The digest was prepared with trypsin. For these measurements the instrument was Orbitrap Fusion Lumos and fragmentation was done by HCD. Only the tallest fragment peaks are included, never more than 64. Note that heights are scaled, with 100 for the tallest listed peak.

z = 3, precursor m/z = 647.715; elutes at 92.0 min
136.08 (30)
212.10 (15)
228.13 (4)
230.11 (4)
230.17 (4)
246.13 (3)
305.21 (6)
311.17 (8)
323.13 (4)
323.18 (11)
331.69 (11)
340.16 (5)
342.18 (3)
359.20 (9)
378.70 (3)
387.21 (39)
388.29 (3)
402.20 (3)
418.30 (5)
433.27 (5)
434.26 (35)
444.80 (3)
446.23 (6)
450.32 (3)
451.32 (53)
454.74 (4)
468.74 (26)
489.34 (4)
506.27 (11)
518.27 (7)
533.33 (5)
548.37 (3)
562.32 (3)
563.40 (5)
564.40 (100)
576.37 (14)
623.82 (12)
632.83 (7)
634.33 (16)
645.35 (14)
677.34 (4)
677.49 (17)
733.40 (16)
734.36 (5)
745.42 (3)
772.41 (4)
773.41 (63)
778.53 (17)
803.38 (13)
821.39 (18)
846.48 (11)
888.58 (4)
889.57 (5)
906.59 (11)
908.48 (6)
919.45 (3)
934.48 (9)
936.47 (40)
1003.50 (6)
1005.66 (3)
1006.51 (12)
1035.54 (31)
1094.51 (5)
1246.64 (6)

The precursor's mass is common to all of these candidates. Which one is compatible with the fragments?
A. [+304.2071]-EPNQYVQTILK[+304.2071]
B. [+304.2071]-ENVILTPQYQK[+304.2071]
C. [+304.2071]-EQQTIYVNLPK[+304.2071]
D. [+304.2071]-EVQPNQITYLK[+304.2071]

A, [+304.2071]-EPNQYVQTILK[+304.2071]. Matched ions (b and y): 11 for A, 2 for B, 4 for C and 4 for D.

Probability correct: 0.99
Matched peaks: Y immonium at 136.08, internal-PN at 212.10, internal-VQ at 228.13, internal-QT at 230.11, cleaved tag at 305.21, internal-PNQ at 340.16, b1 at 434.26, y5-H2O 2+ at 444.80, y1 at 451.32, y2 at 564.40, b3 at 645.35, y3 at 677.49, a4 at 745.42, b4 at 773.41, y4 at 778.53, y5-H2O at 888.58, y5-NH3 at 889.57, y5 at 906.59, a5 at 908.48, b5-NH3 at 919.45, b5 at 936.47, y6 at 1005.66, b6 at 1035.54, b8-H2O at 1246.64